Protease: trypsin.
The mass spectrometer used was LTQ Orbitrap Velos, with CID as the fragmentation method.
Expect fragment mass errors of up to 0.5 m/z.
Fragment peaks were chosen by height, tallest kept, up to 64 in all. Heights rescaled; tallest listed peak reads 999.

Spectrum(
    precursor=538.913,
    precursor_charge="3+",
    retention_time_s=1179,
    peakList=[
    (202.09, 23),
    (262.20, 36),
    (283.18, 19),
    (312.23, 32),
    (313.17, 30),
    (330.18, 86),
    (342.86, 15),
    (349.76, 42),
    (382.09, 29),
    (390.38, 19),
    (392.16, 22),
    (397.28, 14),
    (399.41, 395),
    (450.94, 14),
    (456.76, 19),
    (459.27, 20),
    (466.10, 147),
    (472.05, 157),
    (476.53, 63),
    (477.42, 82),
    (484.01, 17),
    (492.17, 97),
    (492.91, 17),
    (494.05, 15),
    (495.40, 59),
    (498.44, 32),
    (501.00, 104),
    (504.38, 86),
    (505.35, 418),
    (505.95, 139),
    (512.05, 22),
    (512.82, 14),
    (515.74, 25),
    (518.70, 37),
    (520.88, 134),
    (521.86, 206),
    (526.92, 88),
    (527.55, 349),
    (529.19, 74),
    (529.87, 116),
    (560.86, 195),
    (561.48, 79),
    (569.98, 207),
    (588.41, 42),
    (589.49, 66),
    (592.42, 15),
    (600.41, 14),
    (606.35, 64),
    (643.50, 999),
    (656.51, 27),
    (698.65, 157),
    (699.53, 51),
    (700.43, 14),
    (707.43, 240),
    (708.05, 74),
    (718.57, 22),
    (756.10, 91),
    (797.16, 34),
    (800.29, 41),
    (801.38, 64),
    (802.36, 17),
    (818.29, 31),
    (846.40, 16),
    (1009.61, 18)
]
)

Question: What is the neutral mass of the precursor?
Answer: Using (m/z − 1.00728) × 3, the mass is 1613.717 Da.

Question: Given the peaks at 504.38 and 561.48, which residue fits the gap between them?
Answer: The separation is 57.10, consistent with glycine (G) at residue mass 57.02.

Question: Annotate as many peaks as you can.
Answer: {"b2": 202.09, "b3-H2O": 312.23, "b3": 330.18, "y7++": 349.76, "y8++": 399.41, "y13+++": 472.05, "b4": 477.42, "y14+++": 501.00, "y5": 504.38, "y10++": 505.35, "b9++": 527.55, "y11-H2O++": 560.86, "y6": 561.48, "y11++": 569.98, "b5-H2O": 588.41, "b5": 606.35, "y12++": 643.50, "y7 or y13-H2O++": 698.65, "y13++": 707.43, "b7": 818.29, "y10": 1009.61}

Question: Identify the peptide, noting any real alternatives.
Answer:
- NSQFEPDVHGSGQGR [99%]

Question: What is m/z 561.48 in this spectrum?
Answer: The ion observed at m/z 561.48 is y6. It represents the last 6 residues (GSGQGR), charge 1+.

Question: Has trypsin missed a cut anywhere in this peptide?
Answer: No.

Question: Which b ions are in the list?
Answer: b2, b3, b4, b5, b7 and b9.

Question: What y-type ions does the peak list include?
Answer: y5, y6, y7, y8, y10, y11, y12, y13 and y14.